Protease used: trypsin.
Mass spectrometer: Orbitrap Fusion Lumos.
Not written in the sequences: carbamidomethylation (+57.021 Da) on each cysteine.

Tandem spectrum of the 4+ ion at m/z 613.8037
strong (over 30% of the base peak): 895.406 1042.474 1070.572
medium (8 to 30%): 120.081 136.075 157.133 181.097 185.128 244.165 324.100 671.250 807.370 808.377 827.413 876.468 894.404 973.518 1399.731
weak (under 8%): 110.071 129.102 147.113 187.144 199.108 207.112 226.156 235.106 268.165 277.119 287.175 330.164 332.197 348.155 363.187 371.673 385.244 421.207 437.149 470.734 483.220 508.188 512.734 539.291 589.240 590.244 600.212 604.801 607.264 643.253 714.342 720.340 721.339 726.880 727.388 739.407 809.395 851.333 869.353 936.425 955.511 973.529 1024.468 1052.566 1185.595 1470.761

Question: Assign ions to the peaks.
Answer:
- y_1, 147.113
- y_2, 244.165
- y_5, 539.291
- y_7, 739.407
- y_8, 876.468
- y_9, 973.518
- y_10, 1070.572
- y_11, 1185.595
- y_13, 1399.731
- y_14, 1470.761
- b_2, 324.100
- b_4, 600.212
- b_5, 671.250
- b_7, 869.353
- y_1-18, 129.102
- y_2-18, 226.156
- y_9-18, 955.511
- y_10-18, 1052.566
- y_14-18(2+), 726.880
- b_7-18, 851.333
- a_5, 643.253
- int LA-28, 157.133
- int PT-18, 181.097
- int LA, 185.128
- int PT, 199.108
- int FE, 277.119
- int TLD, 330.164
- int FEA, 348.155
- int CFE, 437.149
- int CFEA, 508.188
- Imm-H, 110.071
- Imm-F, 120.081
- Imm-Y, 136.075
- y_14-18(2+)+i, 727.388

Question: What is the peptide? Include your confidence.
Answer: YCFEAPTLATLDPPHTVHSAPK
Estimated probability: 99%
Competing matches: none in contention

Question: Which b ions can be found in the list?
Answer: b2, b4, b5 and b7.

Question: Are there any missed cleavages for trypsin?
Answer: No missed cleavages.

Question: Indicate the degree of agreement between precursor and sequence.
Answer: m/z calculated: 613.8046. Resulting error: -1.5 ppm.